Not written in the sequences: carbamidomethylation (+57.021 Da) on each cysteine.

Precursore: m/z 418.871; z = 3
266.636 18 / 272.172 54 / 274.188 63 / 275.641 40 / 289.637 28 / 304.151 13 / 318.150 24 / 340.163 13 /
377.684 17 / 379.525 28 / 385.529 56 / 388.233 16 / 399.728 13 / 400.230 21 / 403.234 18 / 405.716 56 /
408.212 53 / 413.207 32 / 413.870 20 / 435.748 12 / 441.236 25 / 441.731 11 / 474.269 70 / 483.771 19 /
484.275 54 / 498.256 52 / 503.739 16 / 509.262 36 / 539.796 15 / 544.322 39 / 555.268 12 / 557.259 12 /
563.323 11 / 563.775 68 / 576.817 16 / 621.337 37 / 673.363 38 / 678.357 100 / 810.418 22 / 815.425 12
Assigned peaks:
388.233	y3+
544.322	y5+
673.363	y6+
810.418	y7+
405.716	y7++
441.236	y8++
498.256	y9++
563.775	y10++
555.268	y10-NH3++
Interpretation: GAMNAHEGVVNR
Match probability: 0.99
Modified residues: none
Formula: C50H83N19O17S
Monoisotopic mass: 1253.5935 Da
Matched intensity: 26%
Cleavages seen: 7 of 11
Protein: Non-ribosomal peptide synthetase/polyketide synthase (MXAN_3779, Q1D5W2)
Protein positions: 1316-1327
Taxon: Myxococcus xanthus
Residues whose order the peaks leave open: G1-A2, G8-V9, V10-R12

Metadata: The sample comes from Myxococcus xanthus DK 1622. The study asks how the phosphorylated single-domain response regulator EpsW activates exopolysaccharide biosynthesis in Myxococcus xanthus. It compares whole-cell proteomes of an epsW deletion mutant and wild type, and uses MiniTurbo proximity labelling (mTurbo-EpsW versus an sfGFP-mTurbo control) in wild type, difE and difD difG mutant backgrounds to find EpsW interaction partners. Proteins were proteolysed with trypsin. Precursors were fragmented using HCD; instrument: Orbitrap Exploris 480.